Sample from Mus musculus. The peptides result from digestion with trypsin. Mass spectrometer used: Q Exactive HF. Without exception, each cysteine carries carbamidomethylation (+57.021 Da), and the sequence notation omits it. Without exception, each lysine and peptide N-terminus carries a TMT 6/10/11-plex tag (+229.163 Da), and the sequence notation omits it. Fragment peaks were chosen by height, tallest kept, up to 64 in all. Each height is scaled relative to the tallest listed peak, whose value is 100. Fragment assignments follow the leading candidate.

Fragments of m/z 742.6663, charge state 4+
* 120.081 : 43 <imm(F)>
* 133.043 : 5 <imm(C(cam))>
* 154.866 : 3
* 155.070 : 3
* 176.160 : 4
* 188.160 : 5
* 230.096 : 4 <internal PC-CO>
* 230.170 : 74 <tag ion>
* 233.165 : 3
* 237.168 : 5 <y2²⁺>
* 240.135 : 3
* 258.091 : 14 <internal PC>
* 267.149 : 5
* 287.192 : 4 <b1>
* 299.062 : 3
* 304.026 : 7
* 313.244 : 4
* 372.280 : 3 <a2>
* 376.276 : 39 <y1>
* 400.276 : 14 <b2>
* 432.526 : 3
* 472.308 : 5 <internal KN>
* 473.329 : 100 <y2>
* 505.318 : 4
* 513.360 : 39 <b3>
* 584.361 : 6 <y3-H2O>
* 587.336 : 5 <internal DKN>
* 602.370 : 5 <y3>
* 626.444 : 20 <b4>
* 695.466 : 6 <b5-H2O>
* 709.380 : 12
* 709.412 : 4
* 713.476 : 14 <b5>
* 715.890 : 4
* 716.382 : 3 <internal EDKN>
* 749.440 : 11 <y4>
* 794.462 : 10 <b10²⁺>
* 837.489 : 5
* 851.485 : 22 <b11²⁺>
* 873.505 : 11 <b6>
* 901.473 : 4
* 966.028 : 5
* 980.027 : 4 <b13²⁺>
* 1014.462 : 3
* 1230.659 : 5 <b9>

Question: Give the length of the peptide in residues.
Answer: It contains 19 residues.

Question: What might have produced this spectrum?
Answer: GLLLSCIEDKNPCIFFEPK
Est. probability: 99%
Also possible: none in contention

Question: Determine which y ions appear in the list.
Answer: y1, y2, y3 and y4.

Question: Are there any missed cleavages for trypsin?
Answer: 1; cleavage was missed after K10.